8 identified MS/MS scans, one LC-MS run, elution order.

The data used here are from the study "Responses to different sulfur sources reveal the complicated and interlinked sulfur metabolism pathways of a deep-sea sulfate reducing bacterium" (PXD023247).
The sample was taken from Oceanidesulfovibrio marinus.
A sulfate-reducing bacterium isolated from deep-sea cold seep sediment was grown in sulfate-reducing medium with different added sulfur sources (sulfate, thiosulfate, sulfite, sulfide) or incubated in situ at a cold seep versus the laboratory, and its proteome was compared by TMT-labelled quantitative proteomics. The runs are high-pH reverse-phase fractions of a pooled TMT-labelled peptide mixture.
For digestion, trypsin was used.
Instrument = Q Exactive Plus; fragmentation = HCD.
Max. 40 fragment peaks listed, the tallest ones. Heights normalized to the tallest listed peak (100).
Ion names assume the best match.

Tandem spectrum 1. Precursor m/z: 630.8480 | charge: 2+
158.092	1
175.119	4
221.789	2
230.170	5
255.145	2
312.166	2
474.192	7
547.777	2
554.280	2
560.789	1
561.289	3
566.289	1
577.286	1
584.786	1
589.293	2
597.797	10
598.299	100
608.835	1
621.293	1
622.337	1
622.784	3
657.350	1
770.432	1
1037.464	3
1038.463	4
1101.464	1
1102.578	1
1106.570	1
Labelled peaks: 175.119 is y1 +R; 657.350 is b5; 770.432 is b6 +L; 158.092 is y1-NH3; 622.337 is precursor-NH3²⁺; 230.170 is whole tag
Top hit: (+229.16)-GGANQLTSQR, probability 0.90
Formula: C48[13C]4H90N17[15N]O18; Calculated monoisotopic mass: 1259.6785 Da; Bonds covered: 3 of 9; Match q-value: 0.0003

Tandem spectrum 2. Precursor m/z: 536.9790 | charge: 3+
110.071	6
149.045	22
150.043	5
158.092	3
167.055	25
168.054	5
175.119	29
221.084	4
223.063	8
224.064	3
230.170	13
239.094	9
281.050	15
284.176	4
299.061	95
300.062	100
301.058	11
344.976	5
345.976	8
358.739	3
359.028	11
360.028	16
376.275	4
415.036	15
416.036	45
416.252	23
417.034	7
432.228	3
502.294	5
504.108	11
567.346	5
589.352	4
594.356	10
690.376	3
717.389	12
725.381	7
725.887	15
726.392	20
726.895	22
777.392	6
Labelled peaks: 376.275 is y1 +K(+229.16); 589.352 is y5²⁺; 432.228 is b2 +(+229.16)-SD; 230.170 is whole tag
Top hit: (+229.16)-SDK(+229.16)WEEK(+229.16), probability 0.85
Formula: C64[13C]12H120N13[15N]3O21; Calculated monoisotopic mass: 1607.9128 Da; Bonds covered: 2 of 6; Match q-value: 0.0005; Source protein: Formate dehydrogenase-N subunit alpha (fdnG, A0ABX6NFB8); Protein positions: 111-117

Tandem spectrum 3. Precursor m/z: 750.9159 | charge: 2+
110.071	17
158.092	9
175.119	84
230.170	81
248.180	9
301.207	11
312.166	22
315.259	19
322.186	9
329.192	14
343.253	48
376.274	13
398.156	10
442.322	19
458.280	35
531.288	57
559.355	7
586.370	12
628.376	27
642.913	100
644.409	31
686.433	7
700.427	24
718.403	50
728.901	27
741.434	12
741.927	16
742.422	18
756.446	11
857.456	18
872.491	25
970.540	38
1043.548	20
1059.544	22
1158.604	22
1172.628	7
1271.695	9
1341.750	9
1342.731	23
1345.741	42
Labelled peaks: 175.119 is y1 +R; 329.192 is y3 +PG; 531.288 is y5 +TT; 1043.548 is y10; 343.253 is b1 +(+229.16)-L; 458.280 is b2 +D; 756.446 is b5 +GQL; 970.540 is b7 +VD; 1172.628 is b9 +TT; 158.092 is y1-NH3; 312.166 is y3-NH3; 315.259 is a1; 230.170 is whole tag
Top hit: (+229.16)-LDGQLVDTTPGR, probability 0.99
Formula: C61[13C]4H110N17[15N]O22; Calculated monoisotopic mass: 1499.8147 Da; Bonds covered: 6 of 11; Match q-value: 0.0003; Source protein: DNA-directed RNA polymerase subunit beta' (rpoC, A0A6P1ZI03); Protein positions: 558-569

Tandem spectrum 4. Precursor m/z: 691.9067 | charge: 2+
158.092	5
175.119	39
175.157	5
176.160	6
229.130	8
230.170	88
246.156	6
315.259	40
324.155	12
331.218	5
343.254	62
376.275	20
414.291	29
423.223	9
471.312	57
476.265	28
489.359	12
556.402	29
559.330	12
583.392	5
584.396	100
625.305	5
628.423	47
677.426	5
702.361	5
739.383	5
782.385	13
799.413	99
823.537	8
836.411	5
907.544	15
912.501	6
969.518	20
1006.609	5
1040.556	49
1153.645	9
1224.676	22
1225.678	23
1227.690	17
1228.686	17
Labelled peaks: 175.119 is y1 +R; 246.156 is y2 +A; 476.265 is y4 +VM; 702.361 is y6 +PE; 799.413 is y7 +P; 912.501 is y8 +I; 969.518 is y9 +G; 1040.556 is y10 +A; 343.254 is b1 +(+229.16)-I; 414.291 is b2 +A; 471.312 is b3 +G; 584.396 is b4 +I; 907.544 is b7 +PPE; 1006.609 is b8 +V; 158.092 is y1-NH3; 229.130 is y2-NH3; 782.385 is y7-NH3; 315.259 is a1; 556.402 is a4; 324.155 is internal-PPE; 423.223 is internal-PPEV; 625.305 is internal-PPEVMA; 230.170 is whole tag
Top hit: (+229.16)-IAGIPPEVMAR, probability 0.99
Formula: C59[13C]4H108N15[15N]O16S; Calculated monoisotopic mass: 1381.7954 Da; Bonds covered: 9 of 10; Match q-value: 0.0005; Source protein: Polyribonucleotide nucleotidyltransferase (pnp, A0ABX6NLN8); Protein positions: 517-527

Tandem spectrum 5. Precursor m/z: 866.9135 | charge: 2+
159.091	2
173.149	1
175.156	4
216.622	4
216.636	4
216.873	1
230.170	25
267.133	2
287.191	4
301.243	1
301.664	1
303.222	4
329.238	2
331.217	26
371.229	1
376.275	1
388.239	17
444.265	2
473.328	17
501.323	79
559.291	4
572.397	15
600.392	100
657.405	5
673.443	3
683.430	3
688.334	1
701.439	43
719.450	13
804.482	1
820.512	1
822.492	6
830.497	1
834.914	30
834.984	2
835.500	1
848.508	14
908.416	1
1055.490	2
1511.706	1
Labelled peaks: 329.238 is b1 +(+229.16)-V; 444.265 is b2 +D; 559.291 is b3 +D; 688.334 is b4 +E; 908.416 is b6 +GY; 1055.490 is b7 +F; 301.243 is a1; 834.914 is precursor-CH4SO²⁺; 159.091 is imm W; 230.170 is whole tag
Top hit: (+229.16)-VDDEGYFWIM(+15.99)GR, probability 0.90
Formula: C76[13C]4H114N17[15N]O23S; Calculated monoisotopic mass: 1731.8129 Da; Bonds covered: 6 of 11; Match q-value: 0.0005; Source protein: Acetyl-coenzyme A synthetase (acs, A0ABX6NI47); Protein positions: 514-525

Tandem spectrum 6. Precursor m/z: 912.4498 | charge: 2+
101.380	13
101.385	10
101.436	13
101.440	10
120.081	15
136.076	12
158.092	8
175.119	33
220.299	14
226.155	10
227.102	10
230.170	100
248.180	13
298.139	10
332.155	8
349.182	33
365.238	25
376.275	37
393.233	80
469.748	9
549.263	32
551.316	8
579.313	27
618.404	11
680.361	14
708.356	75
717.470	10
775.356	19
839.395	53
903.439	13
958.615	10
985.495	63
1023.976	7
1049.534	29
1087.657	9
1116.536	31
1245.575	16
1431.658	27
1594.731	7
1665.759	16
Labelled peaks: 175.119 is y1 +R; 349.182 is y3 +SS; 549.263 is y5 +AE; 775.356 is y7 +PE; 985.495 is y9 +PL; 1116.536 is y10 +M; 1245.575 is y11 +E; 1431.658 is y12 +W; 393.233 is b1 +(+229.16)-Y; 579.313 is b2 +W; 708.356 is b3 +E; 839.395 is b4 +M; 1049.534 is b6 +PL; 158.092 is y1-NH3; 332.155 is y3-NH3; 365.238 is a1; 551.316 is a2; 680.361 is a3; 903.439 is precursor-H2O²⁺; 227.102 is internal-PE; 298.139 is internal-PEA; 136.076 is imm Y; 230.170 is whole tag
Top hit: (+229.16)-YWEMPLPEAESSR, probability 0.99
Formula: C79[13C]4H123N18[15N]O25S; Calculated monoisotopic mass: 1822.8763 Da; Bonds covered: 8 of 12; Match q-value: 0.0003; Source protein: asparagine synthase (glutamine-hydrolyzing) (asnB, A0ABX6NJ52); Protein positions: 227-239

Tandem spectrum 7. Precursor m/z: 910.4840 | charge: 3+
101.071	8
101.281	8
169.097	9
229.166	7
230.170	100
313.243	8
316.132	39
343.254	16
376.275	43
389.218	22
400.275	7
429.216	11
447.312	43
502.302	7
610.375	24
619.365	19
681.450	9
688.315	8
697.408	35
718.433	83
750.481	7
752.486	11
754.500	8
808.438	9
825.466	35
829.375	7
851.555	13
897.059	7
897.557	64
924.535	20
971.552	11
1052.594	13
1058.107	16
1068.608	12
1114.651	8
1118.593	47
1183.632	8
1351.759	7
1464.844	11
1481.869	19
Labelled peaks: 376.275 is y1 +K(+229.16); 447.312 is y2 +A; 610.375 is y3 +Y; 697.408 is y4 +S; 825.466 is y5 +Q; 924.535 is y6 +V; 1052.594 is y7 +Q; 1183.632 is y8 +M; 619.365 is b3 +(+229.16)-FEL; 718.433 is b4 +V; 1118.593 is b8; 808.438 is y5-NH3; 169.097 is internal-PA; 316.132 is internal-PAM(+15.99); 429.216 is internal-PAM(+15.99)L; 688.315 is internal-PAM(+15.99)LMQ; 101.071 is imm Q; 230.170 is whole tag
Top hit: (+229.16)-FELVPSSEPAM(+15.99)LMQVQSYAK(+229.16), probability 0.90; (+229.16)-FELVPSSEPAMLM(+15.99)QVQSYAK(+229.16), probability 0.05
The fragments leave the site open.
Formula: C117[13C]8H199N25[15N]2O36S2; Calculated monoisotopic mass: 2728.4222 Da; Bonds covered: 11 of 19; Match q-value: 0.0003

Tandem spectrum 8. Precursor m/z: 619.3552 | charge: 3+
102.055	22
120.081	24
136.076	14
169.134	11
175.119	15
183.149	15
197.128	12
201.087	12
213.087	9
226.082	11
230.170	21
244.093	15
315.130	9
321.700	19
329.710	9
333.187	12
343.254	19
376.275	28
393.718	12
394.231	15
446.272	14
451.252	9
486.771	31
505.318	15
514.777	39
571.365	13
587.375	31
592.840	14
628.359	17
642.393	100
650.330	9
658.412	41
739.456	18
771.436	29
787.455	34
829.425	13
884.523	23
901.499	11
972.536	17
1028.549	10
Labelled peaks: 175.119 is y1 +R; 333.187 is y3 +SA; 446.272 is y4 +I; 642.393 is y6 +PV; 321.700 is y6²⁺; 771.436 is y7 +E; 884.523 is y8 +L; 343.254 is b1 +(+229.16)-L; 587.375 is b3 +PF; 658.412 is b4 +A; 787.455 is b5 +E; 901.499 is b6 +N; 972.536 is b7 +A; 169.134 is internal-PV-CO; 197.128 is internal-PV; 201.087 is internal-AE; 226.082 is internal-EN-H2O; 244.093 is internal-EN; 315.130 is internal-AEN; 102.055 is imm E; 120.081 is imm F; 230.170 is whole tag
Top hit: (+229.16)-LPFAENALEPVISAR, probability 0.99
Formula: C82[13C]4H139N20[15N]O24; Calculated monoisotopic mass: 1855.0406 Da; Bonds covered: 11 of 14; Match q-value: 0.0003